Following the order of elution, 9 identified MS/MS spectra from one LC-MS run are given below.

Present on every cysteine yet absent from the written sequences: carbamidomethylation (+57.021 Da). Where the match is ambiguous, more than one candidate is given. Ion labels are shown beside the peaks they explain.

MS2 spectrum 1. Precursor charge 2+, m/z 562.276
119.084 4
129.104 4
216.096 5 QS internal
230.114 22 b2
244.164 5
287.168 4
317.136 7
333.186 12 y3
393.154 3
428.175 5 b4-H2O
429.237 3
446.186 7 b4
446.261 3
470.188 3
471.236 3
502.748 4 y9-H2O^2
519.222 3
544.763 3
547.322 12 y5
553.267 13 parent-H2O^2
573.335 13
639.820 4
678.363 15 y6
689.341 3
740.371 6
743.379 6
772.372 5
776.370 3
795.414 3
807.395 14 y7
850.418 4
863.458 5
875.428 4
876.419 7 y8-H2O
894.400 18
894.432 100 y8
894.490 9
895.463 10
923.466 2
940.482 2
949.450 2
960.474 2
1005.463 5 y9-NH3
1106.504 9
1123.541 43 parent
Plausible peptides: {"TQSEMTIGTR": 0.99}
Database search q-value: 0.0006
Observed mass: 1122.537 Da
Stretches of unproven order: T1-Q2, T6-I7, G8-R10

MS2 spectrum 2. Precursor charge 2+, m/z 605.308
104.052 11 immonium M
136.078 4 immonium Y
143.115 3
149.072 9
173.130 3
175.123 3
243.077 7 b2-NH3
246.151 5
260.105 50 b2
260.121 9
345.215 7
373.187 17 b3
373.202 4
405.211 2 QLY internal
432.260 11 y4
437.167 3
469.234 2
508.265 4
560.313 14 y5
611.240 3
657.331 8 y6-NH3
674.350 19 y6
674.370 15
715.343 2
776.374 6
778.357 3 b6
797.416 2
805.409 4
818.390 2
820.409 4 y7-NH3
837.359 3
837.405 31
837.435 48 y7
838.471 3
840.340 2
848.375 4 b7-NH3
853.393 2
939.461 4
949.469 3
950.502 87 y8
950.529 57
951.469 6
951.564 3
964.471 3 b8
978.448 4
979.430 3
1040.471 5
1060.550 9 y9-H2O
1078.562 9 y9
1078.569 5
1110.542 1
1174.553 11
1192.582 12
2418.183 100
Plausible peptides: {"MQLYNQSVAR": 0.99}
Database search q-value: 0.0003
Observed mass: 1208.601 Da
Stretches of unproven order: S7-V8, A9-R10

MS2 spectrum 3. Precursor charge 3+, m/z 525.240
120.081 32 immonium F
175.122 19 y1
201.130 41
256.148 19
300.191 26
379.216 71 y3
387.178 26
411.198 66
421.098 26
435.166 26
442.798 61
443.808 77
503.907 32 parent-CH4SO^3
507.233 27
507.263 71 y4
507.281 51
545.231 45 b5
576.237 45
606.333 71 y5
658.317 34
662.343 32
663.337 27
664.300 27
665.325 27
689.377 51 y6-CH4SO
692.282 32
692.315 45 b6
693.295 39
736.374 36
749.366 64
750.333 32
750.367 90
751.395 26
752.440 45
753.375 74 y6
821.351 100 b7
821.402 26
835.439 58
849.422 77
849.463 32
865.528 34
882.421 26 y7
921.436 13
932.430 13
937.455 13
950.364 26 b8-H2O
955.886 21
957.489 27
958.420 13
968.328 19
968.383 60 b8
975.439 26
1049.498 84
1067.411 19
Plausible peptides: {"RDDGTFEM(ox)VQGFR": 0.99}
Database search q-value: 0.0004
Observed mass: 1572.698 Da
Stretches of unproven order: R1-T5, G11-F12

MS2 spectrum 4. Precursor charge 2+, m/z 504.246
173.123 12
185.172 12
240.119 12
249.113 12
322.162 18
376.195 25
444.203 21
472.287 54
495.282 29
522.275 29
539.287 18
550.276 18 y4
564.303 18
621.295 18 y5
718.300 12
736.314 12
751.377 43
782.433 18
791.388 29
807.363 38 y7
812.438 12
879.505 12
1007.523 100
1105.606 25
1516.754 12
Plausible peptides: {"SLADALDM(ox)R": 0.90}
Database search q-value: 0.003
Observed mass: 1006.477 Da
Stretches of unproven order: S1-L2, A3-D4, L6-R9

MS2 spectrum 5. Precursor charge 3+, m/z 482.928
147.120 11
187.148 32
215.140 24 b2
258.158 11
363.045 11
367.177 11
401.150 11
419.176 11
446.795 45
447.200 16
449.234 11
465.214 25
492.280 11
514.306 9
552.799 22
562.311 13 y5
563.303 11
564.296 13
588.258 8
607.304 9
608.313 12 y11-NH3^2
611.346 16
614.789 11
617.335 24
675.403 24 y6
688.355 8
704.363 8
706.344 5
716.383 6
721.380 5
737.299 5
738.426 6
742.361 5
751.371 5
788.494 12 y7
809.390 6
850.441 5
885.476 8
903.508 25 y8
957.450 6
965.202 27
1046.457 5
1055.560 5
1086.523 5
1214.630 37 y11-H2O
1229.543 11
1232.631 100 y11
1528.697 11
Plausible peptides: {"TLEAEDLISKAEK": 0.90}
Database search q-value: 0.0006
Observed mass: 1445.762 Da
Stretches of unproven order: T1-L2, E3-E5, S9-K13

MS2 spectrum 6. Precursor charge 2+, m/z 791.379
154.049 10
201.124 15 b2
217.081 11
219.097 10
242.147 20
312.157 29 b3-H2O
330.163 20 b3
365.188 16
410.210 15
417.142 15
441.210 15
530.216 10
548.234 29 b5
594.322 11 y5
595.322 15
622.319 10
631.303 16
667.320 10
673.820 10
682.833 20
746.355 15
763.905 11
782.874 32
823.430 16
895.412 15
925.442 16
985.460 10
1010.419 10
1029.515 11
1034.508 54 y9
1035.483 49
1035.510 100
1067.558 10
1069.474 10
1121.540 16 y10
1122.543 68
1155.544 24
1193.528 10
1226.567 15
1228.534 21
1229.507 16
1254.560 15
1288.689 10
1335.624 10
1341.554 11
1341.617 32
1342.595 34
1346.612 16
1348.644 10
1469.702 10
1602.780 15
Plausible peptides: {"LSEMSPDEVAQFTK": 0.90}
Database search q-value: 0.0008
Observed mass: 1580.743 Da
Stretches of unproven order: L1-S2, P6-V9, A10-K14

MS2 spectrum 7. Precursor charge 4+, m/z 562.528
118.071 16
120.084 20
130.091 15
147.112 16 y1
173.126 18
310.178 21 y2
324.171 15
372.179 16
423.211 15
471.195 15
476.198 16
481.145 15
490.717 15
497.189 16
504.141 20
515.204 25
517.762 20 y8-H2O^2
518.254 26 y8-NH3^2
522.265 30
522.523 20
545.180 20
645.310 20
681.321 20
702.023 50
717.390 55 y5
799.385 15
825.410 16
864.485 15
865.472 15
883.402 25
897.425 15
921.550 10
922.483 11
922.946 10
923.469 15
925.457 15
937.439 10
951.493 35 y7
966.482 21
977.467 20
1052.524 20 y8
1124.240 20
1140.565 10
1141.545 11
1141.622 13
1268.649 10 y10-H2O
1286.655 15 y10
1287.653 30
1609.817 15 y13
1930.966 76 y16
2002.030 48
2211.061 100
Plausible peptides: {"GSTASSFSHVPHTSFFFLYK": 0.90}
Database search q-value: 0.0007
Observed mass: 2246.083 Da
Stretches of unproven order: G1-A4, S5-F7, S8-V10, P11-H12, S14-F15, F16-L18

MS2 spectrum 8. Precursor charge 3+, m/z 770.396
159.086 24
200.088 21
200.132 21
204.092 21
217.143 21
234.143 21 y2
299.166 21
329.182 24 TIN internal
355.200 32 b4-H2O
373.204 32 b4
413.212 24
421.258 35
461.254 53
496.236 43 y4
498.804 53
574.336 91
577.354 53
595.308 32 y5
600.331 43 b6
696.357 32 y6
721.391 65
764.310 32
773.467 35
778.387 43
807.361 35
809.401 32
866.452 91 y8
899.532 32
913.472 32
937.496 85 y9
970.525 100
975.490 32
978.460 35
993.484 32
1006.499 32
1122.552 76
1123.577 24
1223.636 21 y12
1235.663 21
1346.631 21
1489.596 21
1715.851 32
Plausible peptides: {"SALTINPM(ox)IESAQAGLTVDFSK": 0.90}
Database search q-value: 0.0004
Observed mass: 2308.166 Da
Stretches of unproven order: S1-T4, I5-N6, P7-E10, S11-Q13, G15-L16, D19-F20, S21-K22

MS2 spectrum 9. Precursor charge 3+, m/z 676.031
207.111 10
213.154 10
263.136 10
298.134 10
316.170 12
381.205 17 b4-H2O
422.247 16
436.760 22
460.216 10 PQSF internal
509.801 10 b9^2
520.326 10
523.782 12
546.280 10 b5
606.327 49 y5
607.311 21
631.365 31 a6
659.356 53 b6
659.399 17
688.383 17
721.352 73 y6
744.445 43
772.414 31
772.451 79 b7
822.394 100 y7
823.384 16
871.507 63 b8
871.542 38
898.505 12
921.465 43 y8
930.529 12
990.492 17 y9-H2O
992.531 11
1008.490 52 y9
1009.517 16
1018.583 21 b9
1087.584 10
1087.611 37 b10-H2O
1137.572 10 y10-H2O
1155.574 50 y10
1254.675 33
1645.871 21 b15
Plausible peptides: {"RGQGFIIVFSVTDPQSFK": 0.99}
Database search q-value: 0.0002
Observed mass: 2025.071 Da
Stretches of unproven order: R1-F5, P14-Q15, S16-K18

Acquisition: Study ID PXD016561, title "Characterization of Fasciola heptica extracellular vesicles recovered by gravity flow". Material from Fasciola hepatica was analysed. The study characterises the protein cargo of extracellular vesicles released in vitro by adult Fasciola hepatica and isolated by a gravity flow dialysis method, comparing it with vesicles from differential centrifugation, and tests their immunomodulatory effects on murine dendritic cells. The deposited data are a shotgun proteomics identification of the gravity-flow vesicles. The sample: material: extracellular vesicles from excretory-secretory products; time: adult stage, 5 h culture; extract: gravity flow dialysis isolation. Proteolytic enzyme: trypsin.